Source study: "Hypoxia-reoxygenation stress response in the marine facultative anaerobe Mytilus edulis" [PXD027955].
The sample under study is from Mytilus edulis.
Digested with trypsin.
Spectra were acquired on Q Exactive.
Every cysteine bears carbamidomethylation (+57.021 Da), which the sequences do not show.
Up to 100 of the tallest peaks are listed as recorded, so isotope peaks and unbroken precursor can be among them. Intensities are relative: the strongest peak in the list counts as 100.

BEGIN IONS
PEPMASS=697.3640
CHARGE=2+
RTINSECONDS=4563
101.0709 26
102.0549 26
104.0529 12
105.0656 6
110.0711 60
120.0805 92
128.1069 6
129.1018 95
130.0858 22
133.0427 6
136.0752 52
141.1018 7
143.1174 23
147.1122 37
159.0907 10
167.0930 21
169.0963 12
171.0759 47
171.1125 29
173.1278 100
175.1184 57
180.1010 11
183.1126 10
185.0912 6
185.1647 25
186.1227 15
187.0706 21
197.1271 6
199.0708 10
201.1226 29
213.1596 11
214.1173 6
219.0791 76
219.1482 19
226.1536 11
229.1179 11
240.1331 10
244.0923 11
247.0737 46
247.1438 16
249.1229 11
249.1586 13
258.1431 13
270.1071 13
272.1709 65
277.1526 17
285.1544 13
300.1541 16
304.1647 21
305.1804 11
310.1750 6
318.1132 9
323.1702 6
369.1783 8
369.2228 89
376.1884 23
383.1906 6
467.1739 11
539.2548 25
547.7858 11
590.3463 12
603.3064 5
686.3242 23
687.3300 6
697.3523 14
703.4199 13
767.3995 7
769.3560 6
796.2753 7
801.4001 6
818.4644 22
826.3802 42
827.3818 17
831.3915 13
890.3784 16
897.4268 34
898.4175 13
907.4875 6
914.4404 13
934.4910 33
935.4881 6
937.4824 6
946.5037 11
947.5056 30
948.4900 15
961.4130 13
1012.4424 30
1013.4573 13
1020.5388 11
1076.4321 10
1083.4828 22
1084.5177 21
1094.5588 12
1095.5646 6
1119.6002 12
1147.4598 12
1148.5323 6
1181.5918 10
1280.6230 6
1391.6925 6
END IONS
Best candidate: LGEFEDLSKVEK
How sure: near certain
Monoisotopic mass: 1392.7137 Da
Precursor mass error: -0.2 ppm
Bond coverage: 8 of 11
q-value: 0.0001
Observed mass: 1392.713 Da
Order not shown by the fragments: S8-E11
Peaks accounted for: 147.11: y1, 590.35: y5, 703.42: y6, 818.46: y7, 947.51: y8, 1094.56: y9, 547.79: y9^2, 1280.62: y11, 171.11: b2, 300.15: b3, 129.10: y1-18, 130.09: y1-17, 258.14: y2-18, 603.31: y10-18^2, 143.12: a2, 102.05: imm. E, 120.08: imm. F, 1095.56: y9+i